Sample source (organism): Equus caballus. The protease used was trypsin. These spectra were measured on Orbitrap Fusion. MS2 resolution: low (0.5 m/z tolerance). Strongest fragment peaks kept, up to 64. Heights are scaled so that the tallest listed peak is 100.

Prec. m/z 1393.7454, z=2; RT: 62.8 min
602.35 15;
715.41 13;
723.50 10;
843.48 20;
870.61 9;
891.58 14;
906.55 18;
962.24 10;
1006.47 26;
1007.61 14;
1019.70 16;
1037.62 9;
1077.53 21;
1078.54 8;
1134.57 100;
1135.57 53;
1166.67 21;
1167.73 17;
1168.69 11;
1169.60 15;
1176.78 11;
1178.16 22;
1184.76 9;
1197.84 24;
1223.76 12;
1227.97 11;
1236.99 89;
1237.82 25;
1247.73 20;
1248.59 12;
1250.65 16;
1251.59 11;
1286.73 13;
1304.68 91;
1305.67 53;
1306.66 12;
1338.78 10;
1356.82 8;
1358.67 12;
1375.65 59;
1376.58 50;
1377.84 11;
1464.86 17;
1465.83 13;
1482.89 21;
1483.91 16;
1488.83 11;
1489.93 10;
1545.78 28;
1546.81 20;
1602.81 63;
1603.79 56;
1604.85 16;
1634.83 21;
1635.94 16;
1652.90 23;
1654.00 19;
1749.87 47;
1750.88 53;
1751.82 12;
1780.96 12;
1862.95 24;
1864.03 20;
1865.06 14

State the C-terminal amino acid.
Arginine, symbol R.

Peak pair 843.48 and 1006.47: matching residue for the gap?
The spacing comes out at 162.99. That corresponds to tyrosine (Y), residue mass 163.06.

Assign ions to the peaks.
| m/z | ion |
|---|---|
| 602.35 | y5 |
| 715.41 | y6 |
| 843.48 | y7 |
| 906.55 | b11-H2O |
| 1006.47 | y8 |
| 1007.61 | y8 isotope |
| 1037.62 | b12 |
| 1077.53 | y9 |
| 1078.54 | y9 isotope |
| 1134.57 | y10 |
| 1135.57 | y10 isotope |
| 1166.67 | b13-H2O |
| 1167.73 | b13-H2O isotope |
| 1184.76 | b13 |
| 1223.76 | b14-H2O |
| 1236.99 | y25++ |
| 1247.73 | y11 |
| 1248.59 | y11 isotope |
| 1304.68 | y12 |
| 1305.67 | y12 isotope |
| 1358.67 | y13-NH3 or y28++ |
| 1375.65 | y13 |
| 1376.58 | y13 isotope |
| 1464.86 | b17-H2O |
| 1465.83 | b17-H2O isotope |
| 1482.89 | b17 |
| 1483.91 | b17 isotope |
| 1488.83 | y14 |
| 1489.93 | y14 isotope |
| 1545.78 | y15 |
| 1546.81 | y15 isotope |
| 1602.81 | y16 |
| 1603.79 | y16 isotope |
| 1634.83 | b19-H2O |
| 1635.94 | b19-H2O isotope |
| 1652.90 | b19 |
| 1654.00 | b19 isotope |
| 1749.87 | y17 |
| 1750.88 | y17 isotope |
| 1780.96 | b21 |
| 1862.95 | y18 |
| 1864.03 | y18 isotope |

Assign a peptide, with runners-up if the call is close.
  AGSVPSLAAGLLFGGLAGLGAYQLSQDPR (confidence 99%)

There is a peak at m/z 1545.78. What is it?
It is y15 at m/z 1545.78: the last 15 residues (GLAGLGAYQLSQDPR), charge 1+.

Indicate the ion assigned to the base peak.
m/z: 1134.57 | Ion: y10 | Description: the last 10 residues (GAYQLSQDPR), charge 1+